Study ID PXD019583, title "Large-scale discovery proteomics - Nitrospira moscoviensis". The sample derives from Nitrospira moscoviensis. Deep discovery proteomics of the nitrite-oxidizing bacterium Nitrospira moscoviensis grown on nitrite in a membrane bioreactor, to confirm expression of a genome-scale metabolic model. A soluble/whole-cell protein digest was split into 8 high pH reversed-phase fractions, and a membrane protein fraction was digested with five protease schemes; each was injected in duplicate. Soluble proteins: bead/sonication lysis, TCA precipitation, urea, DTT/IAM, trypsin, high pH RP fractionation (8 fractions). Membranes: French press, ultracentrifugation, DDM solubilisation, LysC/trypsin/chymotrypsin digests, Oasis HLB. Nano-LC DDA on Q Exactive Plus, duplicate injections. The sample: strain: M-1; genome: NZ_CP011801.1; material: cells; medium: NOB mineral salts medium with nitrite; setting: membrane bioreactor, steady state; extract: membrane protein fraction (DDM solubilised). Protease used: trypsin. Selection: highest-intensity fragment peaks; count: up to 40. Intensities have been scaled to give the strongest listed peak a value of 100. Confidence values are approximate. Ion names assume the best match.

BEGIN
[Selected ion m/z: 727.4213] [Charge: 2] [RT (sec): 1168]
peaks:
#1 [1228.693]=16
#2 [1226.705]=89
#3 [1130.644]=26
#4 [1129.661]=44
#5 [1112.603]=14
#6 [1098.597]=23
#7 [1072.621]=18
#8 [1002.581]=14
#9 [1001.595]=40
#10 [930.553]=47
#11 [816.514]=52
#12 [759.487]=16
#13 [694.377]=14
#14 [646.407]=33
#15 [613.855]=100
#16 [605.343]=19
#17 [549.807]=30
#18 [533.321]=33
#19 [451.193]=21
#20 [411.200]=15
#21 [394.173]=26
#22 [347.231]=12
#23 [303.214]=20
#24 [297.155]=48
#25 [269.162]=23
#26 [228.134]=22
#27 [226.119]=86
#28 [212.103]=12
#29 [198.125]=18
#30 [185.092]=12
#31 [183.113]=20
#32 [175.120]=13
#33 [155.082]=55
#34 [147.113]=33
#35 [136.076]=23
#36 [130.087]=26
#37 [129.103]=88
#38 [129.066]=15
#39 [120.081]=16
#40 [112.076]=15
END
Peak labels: y1 +K 147.113, y2 +R 303.214, y4 +MV 533.321, y5 +I 646.407, y6 +L 759.487, y7 +G 816.514, y8 +N 930.553, y9 +A 1001.595, y10 +A 1072.621, y11 +G 1129.661, y12 +P 1226.705, y12^2 613.855, b2 +GA 129.066, b3 +V 228.134, y1-H2O 129.103, y1-NH3 130.087, y12-NH3^2 605.343, PG internal 155.082, PGA internal 226.119, PGAA internal 297.155, PGAAN internal 411.200
Putative peptide: GAVPGAANGLIMVRK - 0.99
PTMs: none; Protein match: Large ribosomal subunit protein uL3 (rplC, A0A0K2G9U3); Position in protein: 188-202; Taxon: Nitrospira moscoviensis; Observed mass: 1452.828 Da